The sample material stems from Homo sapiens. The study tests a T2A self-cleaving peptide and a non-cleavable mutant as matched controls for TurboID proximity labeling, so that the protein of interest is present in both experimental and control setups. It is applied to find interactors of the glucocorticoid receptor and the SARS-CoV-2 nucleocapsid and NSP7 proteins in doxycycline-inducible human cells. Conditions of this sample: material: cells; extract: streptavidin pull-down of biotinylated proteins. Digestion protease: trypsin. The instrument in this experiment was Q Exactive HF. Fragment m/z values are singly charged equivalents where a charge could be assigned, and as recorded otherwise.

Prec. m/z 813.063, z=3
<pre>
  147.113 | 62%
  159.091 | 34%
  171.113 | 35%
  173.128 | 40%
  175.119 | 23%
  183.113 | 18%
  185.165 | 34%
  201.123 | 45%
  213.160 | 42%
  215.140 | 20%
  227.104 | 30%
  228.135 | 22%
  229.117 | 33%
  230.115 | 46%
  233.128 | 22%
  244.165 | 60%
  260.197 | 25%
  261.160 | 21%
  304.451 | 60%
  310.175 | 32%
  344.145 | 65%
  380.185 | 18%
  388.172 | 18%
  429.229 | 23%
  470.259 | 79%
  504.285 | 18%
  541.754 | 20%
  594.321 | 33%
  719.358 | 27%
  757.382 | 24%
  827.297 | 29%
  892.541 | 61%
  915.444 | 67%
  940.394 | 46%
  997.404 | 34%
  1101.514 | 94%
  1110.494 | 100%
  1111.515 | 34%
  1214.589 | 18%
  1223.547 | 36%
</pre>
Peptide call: C[Cysteinyl]VDKFDIIGIIGEGTYGQVYK
Conf.: 0.85
Also possible: -
Formula: C109H169N25O34S2
Calculated mass: 2436.1705 Da
Intensity explained: 33%
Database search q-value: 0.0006
Precursor neutral mass: 2436.167 Da
Order taken from the database: C1-D6, I8-G9, G12-E13, G14-T15, G17-V19
Fragment annotation:
y(1): 147.11
y(2): 310.18
y(5): 594.32
y(6): 757.38
y(8): 915.44
y(10): 1101.51
y(11): 1214.59
b(6): 827.30
b(7): 940.39
b(9): 1110.49